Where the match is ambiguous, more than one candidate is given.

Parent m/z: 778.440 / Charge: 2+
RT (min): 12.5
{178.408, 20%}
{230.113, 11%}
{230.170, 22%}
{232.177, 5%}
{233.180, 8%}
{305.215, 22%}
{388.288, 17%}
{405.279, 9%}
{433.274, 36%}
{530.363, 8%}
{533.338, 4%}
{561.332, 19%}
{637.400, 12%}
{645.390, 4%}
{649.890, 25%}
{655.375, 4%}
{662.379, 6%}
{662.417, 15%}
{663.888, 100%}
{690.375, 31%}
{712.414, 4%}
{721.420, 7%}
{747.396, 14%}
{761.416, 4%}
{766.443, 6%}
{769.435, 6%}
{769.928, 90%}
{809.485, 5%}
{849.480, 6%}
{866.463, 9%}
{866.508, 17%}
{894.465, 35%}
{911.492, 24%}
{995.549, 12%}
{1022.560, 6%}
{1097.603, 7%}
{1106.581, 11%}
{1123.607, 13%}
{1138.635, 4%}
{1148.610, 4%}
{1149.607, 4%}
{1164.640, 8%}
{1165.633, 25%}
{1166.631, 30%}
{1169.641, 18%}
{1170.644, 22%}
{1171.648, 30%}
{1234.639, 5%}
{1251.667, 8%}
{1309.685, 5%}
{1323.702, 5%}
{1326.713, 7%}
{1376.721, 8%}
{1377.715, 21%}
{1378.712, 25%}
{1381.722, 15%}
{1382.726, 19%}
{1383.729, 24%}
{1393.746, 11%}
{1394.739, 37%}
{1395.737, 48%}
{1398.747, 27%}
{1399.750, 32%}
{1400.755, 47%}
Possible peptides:
* (tmtpro)-QQEGFK(tmtpro)PN, probability 99%
Formula: C57[13C]14H112N14[15N]4O20
Bond coverage: 7 of 7
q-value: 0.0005
Species: Homo sapiens
Order taken from the database: none
Identified fragments: 230.113 [y2] | 305.215 [intact tag] | 405.279 [a1] | 433.274 [b1] | 533.338 [a2] | 561.332 [b2] | 637.400 [internal GFK(tmtpro)] | 645.390 [y3-NH3] | 655.375 [b6-NH3 2+] | 662.379 [a3] | 662.417 [y3] | 663.888 [b6 2+] | 690.375 [b3] | 712.414 [b7 2+] | 747.396 [b4] | 766.443 [internal EGFK(tmtpro)] | 769.435 [parent-H2O 2+] | 769.928 [parent-NH3 2+] | 809.485 [y4] | 849.480 [y5-NH3] | 866.508 [y5] | 894.465 [b5] | 995.549 [y6] | 1106.581 [y7-NH3] | 1123.607 [y7]

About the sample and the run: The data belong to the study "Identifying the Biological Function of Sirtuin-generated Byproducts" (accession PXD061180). The sample was prepared from Homo sapiens. Conditions of this sample: strain: HCT116; material: cell lysate; extract: soluble fraction after 48-58 °C heat gradient; multiplexed treatments: water control, O-acetyl-ADP-ribose, ADP-ribose, nicotinamide, NAD, AMP (1 mM each). The digesting enzyme was trypsin. Fragmentation by HCD; spectra measured on Orbitrap Fusion Lumos.